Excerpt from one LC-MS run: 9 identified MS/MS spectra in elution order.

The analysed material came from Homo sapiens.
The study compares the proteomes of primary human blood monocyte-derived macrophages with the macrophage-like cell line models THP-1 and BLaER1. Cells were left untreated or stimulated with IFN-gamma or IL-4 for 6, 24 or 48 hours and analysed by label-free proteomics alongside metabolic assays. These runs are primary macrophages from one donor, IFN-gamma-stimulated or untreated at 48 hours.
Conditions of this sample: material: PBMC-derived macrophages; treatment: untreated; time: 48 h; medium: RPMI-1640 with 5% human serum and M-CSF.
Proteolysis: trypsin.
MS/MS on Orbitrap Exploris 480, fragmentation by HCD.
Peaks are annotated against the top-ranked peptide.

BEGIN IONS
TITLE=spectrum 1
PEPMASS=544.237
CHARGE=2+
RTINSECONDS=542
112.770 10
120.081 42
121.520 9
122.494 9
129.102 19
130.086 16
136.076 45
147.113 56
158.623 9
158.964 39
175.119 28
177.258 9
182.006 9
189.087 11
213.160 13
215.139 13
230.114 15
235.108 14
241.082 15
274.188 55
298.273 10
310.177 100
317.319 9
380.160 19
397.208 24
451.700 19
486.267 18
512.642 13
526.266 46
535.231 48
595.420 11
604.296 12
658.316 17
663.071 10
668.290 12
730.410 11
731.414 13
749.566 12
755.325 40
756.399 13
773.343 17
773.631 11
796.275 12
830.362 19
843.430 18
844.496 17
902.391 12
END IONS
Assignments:
y2: 274.188
precursor-H2O++: 535.231
y5-NH3: 526.266
y7-H2O: 755.325
y1: 175.119
y8: 830.362
y4: 486.267
y6: 658.316
y7: 773.343
a2: 230.114
b2-NH3: 241.082
b8-H2O: 796.275
Match: QEGDDGPDVR
Confidence: firm
Runners-up: none in contention
Calculated mass: 1086.4578 Da

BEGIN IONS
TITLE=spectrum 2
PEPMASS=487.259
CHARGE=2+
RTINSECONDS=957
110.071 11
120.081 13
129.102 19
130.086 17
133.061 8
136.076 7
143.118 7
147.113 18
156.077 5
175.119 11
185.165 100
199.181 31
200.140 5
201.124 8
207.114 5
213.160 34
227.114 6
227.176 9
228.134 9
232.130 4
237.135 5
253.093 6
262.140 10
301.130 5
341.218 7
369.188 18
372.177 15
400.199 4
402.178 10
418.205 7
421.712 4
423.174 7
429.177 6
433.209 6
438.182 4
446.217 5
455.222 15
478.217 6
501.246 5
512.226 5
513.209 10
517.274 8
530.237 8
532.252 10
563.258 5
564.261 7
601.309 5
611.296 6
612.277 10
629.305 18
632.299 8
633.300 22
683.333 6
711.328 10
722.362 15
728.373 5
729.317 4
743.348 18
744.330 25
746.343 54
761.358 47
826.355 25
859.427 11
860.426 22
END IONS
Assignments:
y6: 746.343
a2: 199.181
y7 isotope: 860.426
y5 isotope: 633.300
y7: 859.427
y1: 175.119
b2: 227.176
y4: 517.274
y5: 632.299
b3: 341.218
y3: 418.205
y3-H2O: 400.199
y6-NH3: 729.317
Match: ILNDVQDR selected as M+1
Confidence: good
Runners-up: ILNHSFDK (speculative)
Calculated mass: 971.5036 Da

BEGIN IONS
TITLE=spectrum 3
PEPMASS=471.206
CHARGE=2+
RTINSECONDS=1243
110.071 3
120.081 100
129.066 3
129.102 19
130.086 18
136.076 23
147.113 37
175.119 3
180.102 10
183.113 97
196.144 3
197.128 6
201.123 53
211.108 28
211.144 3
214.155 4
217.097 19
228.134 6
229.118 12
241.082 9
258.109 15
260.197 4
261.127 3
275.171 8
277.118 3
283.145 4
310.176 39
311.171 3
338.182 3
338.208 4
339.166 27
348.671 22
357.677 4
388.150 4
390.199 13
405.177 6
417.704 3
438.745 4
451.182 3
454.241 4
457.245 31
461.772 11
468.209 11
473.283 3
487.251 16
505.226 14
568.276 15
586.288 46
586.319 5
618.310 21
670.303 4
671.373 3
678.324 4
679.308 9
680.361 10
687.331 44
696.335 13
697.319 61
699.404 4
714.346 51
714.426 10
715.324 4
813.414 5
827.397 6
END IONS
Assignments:
Imm-F: 120.081
y1: 147.113
y1-H2O: 129.102
y1-NH3: 130.086
y3: 390.199
y6: 679.308
b4: 405.177
Match: FDAAM[Oxidation]NEK
Confidence: good
Runners-up: none in contention
Calculated mass: 940.3960 Da
Probable co-eluting peptide: EVQEFYK/2 at m/z 471.73, with b2 229.118, y2 310.176, y3 457.245, y4 586.288, y5 714.346, y6 813.414

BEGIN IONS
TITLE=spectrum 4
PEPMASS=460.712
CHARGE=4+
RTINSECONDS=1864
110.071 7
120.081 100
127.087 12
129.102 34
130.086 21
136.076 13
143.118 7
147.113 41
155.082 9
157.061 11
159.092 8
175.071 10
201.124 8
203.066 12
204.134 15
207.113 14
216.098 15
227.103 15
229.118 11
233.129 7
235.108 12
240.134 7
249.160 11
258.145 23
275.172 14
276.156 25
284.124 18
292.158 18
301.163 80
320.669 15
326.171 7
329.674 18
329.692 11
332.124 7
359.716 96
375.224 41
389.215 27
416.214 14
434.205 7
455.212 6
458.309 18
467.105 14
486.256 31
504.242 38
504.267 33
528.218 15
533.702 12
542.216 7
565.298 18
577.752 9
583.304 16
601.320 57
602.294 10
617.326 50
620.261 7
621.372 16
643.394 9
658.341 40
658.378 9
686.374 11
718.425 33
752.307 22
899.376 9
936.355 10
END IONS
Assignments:
y1: 147.113
b7: 658.341
y1-H2O: 129.102
y2: 276.156
b3: 258.145
y1-NH3: 130.086
b5: 416.214
b2: 201.124
b3-H2O: 240.134
Match: ISGASELTATM[Oxidation]GEADGGEK
Confidence: good
Runners-up: none in contention
Calculated mass: 1838.8204 Da

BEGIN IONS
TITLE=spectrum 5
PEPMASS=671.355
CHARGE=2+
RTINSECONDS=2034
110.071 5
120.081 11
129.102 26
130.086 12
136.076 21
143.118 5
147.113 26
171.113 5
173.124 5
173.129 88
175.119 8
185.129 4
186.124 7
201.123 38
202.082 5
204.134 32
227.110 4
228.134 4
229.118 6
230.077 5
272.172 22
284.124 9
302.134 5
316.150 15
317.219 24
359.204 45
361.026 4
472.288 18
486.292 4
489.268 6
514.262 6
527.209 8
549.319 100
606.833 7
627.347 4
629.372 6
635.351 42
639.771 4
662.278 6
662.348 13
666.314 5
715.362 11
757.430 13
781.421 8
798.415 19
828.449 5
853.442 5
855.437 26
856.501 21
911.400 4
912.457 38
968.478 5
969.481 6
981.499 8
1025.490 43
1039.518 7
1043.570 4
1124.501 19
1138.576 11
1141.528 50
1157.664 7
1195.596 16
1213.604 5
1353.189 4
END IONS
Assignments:
y10++: 549.319
b9: 1025.490
y2: 204.134
y1: 147.113
y1-H2O: 129.102
y3: 317.219
b11: 1195.596
precursor-H2O++: 662.348
y1-NH3: 130.086
y7: 715.362
b10: 1138.576
int PEG: 284.124
y11++: 606.833
y2-H2O: 186.124
b4: 514.262
y5: 489.268
b7: 853.442
y8: 828.449
b5: 627.347
Match: EDLRLPEGDLGK
Confidence: firm
Runners-up: none in contention
Calculated mass: 1340.6936 Da

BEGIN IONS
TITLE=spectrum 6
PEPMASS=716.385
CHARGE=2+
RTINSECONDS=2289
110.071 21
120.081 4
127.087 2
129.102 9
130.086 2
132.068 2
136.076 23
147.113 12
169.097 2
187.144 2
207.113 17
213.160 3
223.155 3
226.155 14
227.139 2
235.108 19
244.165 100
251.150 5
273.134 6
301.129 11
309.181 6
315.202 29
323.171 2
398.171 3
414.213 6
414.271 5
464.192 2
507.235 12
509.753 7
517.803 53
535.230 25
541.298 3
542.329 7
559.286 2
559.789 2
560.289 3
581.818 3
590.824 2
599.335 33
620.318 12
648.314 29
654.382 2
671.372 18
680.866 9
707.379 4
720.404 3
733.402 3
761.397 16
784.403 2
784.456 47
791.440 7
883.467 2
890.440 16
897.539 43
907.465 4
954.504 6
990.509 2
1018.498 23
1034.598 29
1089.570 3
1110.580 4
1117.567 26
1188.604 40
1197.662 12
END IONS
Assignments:
y2: 244.165
y9++: 517.803
y7: 784.456
y8: 897.539
b10: 1188.604
y10++: 599.335
y9: 1034.598
y3: 315.202
b5: 648.314
b9: 1117.567
b4: 535.230
b8: 1018.498
Imm-Y: 136.076
Imm-H: 110.071
b2: 235.108
y6: 671.372
a2: 207.113
b7: 890.440
b6: 761.397
y2-H2O: 226.155
y1: 147.113
a4: 507.235
a5: 620.318
y10: 1197.662
int YH: 301.129
y11++: 680.866
y1-H2O: 129.102
b8++: 509.753
y5: 542.329
int YH-CO: 273.134
int YHL: 414.213
int HL: 251.150
y4: 414.271
precursor-H2O++: 707.379
int HL-CO: 223.155
b3: 398.171
a9: 1089.570
a6: 733.402
int YYH: 464.192
a8: 990.509
b9++ isotope: 559.789
y1-NH3: 130.086
b9++: 559.286
y10-NH3++: 590.824
int AP: 169.097
y2-NH3: 227.139
Match: AYYHLLEQVAPK
Confidence: firm
Runners-up: none in contention
Calculated mass: 1430.7558 Da

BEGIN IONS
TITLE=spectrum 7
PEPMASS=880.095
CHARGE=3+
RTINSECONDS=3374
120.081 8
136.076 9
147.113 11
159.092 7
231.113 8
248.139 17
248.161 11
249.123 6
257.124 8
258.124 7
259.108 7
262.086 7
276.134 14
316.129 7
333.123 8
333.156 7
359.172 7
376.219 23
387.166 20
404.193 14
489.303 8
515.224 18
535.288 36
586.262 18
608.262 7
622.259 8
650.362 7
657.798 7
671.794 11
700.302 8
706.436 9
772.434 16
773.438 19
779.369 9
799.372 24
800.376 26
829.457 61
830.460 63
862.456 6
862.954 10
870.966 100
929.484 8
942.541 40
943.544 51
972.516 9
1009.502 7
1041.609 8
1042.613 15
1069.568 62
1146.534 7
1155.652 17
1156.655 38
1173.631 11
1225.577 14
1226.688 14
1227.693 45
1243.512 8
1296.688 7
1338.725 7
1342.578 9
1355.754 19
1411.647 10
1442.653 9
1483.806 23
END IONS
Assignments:
y9: 1069.568
y9++: 535.288
b3: 387.166
b12++: 671.794
y1: 147.113
y8: 972.516
b12: 1342.578
b11: 1243.512
Imm-F: 120.081
b11++: 622.259
Imm-W: 159.092
y11: 1296.688
a3: 359.172
b2: 258.124
Match: WAEDQHSQGGFVVQPPALWQTEK
Confidence: good
Runners-up: none in contention
Calculated mass: 2637.2612 Da
Probable co-eluting peptide: QFGAQANVIGPWIQTK/2 at m/z 879.47, with y2 248.161, b2 276.134, b3 333.156, y3 376.219, b4 404.193, y4 489.303, y6 772.434, y7 829.457, b9 929.484, y8 942.541, y9 1041.609, y10 1155.652, y11 1226.688

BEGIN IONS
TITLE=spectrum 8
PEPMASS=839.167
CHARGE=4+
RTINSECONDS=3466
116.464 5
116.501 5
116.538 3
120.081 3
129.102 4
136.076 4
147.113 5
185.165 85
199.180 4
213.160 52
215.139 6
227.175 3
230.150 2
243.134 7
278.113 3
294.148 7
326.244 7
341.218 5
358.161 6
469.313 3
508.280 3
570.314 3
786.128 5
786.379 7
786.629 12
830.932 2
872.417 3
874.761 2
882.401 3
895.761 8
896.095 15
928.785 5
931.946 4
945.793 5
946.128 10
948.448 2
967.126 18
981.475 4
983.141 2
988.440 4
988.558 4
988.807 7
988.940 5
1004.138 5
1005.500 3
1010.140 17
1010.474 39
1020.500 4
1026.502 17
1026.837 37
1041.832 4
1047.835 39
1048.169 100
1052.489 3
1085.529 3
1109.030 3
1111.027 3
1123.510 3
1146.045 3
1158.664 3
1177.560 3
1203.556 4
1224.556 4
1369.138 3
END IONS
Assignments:
y26+++ isotope: 1048.169
a2: 185.165
b2: 213.160
y26+++: 1047.835
y25+++ isotope: 1010.474
y24+++: 967.126
y25+++: 1010.140
y22+++ isotope: 896.095
y26++++ 2nd isotope: 786.629
y22+++: 895.761
y26++++ isotope: 786.379
y2: 294.148
int LE: 243.134
b3: 326.244
int LED: 358.161
int TI: 215.139
y26++++: 786.128
y23+++: 928.785
y16++ isotope: 988.940
y1: 147.113
Imm-Y: 136.076
y1-H2O: 129.102
y10: 1224.556
int IL-CO: 199.180
y16++: 988.440
y19++: 1177.560
y18++: 1109.030
y9: 1123.510
int IL: 227.175
y14++: 882.401
b5: 570.314
Imm-F: 120.081
y27+++: 1085.529
y17++: 1052.489
y4: 508.280
y2-CH4SO: 230.150
b25+++: 983.141
Match: VILEDVAM[Oxidation]LHIKPDQFTYTSDHFETIM[Oxidation]K
Confidence: firm
Runners-up: none in contention
Calculated mass: 3352.6360 Da

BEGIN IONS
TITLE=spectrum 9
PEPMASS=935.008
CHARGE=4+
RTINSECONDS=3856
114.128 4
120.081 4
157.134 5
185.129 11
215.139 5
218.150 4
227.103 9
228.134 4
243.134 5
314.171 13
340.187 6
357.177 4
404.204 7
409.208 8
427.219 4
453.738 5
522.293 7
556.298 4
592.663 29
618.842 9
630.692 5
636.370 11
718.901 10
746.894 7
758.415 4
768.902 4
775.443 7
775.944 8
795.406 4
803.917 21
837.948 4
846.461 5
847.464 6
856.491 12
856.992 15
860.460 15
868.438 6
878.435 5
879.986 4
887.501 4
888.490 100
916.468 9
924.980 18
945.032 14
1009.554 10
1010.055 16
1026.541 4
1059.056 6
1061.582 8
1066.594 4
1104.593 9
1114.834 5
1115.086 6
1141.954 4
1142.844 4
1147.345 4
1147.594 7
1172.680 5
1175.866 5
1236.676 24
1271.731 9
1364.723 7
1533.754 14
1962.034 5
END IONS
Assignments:
y16++: 888.490
y16+++: 592.663
b11: 1236.676
b14++: 803.917
b16++: 924.980
y18++ isotope: 1010.055
b15++: 860.460
y16-CH4SO++ isotope: 856.992
y17++: 945.032
b3: 314.171
y16-CH4SO++: 856.491
b2: 185.129
y18++: 1009.554
y13++: 718.901
int PE: 227.103
b16-NH3++: 916.468
b11++: 618.842
y14++ isotope: 775.944
b13++: 746.894
y14++: 775.443
b12: 1364.723
int EIP: 340.187
a2: 157.134
b17: 1962.034
int EL: 243.134
y11-CH4SO: 1172.680
int IT: 215.139
y2: 218.150
b14-NH3++: 795.406
b5: 556.298
y9: 1026.541
int PEIS: 427.219
y30+++: 1141.954
int NIE: 357.177
int NI: 228.134
Match: IAELEM[Oxidation]GLLHLQQNIEIPEISLPIHPM[Oxidation]ITNVAK
Confidence: good
Runners-up: none in contention
Calculated mass: 3735.9943 Da